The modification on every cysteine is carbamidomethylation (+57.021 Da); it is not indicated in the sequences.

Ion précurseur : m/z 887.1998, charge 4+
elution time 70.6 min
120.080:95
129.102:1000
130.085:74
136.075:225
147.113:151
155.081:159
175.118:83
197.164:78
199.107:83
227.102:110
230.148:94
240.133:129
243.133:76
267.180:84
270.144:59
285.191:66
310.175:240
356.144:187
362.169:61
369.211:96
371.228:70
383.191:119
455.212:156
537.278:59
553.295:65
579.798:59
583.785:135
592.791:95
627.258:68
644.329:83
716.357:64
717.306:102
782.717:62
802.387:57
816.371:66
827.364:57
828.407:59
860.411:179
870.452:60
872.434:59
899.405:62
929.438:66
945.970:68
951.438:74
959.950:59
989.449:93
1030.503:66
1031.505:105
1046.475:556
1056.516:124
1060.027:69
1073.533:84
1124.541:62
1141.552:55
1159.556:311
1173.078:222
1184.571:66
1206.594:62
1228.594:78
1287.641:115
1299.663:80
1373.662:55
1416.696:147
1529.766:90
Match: [Carbamyl]-KLDEDSLTKQPEEVFDVLEKLGEGSYGSVYK
Est. probability: 0.99
Alternative assignments: none in contention
Modifications: carbamylation on the N-terminus | Precursor mass error: +6.8 ppm | From protein: Serine/threonine-protein kinase 4 (STK4, Q13043)
Fragment annotation: 120.080 is imm. F, 129.102 is y1-H2O, 130.085 is y1-NH3, 136.075 is imm. Y, 147.113 is y1, 199.107 is int. PE-CO, 227.102 is int. PE, 230.148 is int. TK, 243.133 is int. LE, 267.180 is b2-H2O, 285.191 is b2, 310.175 is y2, 356.144 is int. PEE, 362.169 is int. VFD, 371.228 is int. LEK, 383.191 is b3-NH3, 455.212 is int. PEEV, 537.278 is b9++, 553.295 is y5, 592.791 is b10-NH3++, 627.258 is b5-NH3, 644.329 is y12++, 716.357 is y6, 717.306 is int. PEEVFD, 827.364 is b7-NH3, 828.407 is b14++, 860.411 is y8, 872.434 is y16++, 945.970 is y17++, 989.449 is y9, 1046.475 is y10, 1056.516 is b9-NH3, 1060.027 is y19++, 1073.533 is b9, 1124.541 is y20++, 1141.552 is y11-H2O, 1159.556 is y11, 1173.078 is y21++, 1184.571 is b10-NH3, 1228.594 is y22-NH3++, 1287.641 is y12, 1416.696 is y13, 1529.766 is y14

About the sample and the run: Sample species: Homo sapiens. The sample: clinical group: histologically normal; time: fetal; material: testis; extract: basic reversed-phase peptide fractionation; method: basic reversed-phase fractionation, LTQ Orbitrap Elite; fraction: 29. Proteolysis: trypsin. How were the ions fragmented? By HCD.